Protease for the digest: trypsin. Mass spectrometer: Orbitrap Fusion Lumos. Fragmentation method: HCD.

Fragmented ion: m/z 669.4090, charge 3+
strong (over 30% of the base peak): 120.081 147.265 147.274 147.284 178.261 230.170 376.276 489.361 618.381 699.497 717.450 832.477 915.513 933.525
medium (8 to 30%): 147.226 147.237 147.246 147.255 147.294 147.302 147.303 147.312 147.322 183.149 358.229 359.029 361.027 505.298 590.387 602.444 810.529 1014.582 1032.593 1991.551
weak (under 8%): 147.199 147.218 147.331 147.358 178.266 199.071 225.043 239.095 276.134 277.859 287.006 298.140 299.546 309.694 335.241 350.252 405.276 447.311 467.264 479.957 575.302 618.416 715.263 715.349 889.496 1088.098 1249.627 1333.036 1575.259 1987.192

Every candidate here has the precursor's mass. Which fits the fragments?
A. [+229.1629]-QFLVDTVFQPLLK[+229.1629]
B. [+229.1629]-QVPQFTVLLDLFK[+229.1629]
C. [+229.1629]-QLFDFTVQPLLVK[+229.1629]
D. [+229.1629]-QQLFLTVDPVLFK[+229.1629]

Answer: A ([+229.1629]-QFLVDTVFQPLLK[+229.1629]).

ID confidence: 0.99
Fragment matches:
120.081: F immonium
230.170: tag ion
276.134: internal-FQ
350.252: y4(2+)
358.229: b1
376.276: y1
489.361: y2
505.298: b2
590.387: a3
602.444: y3
618.381: b3
699.497: y4
717.450: b4
810.529: y5-NH3
832.477: b5
915.513: b6-H2O
933.525: b6
1014.582: b7-H2O
1032.593: b7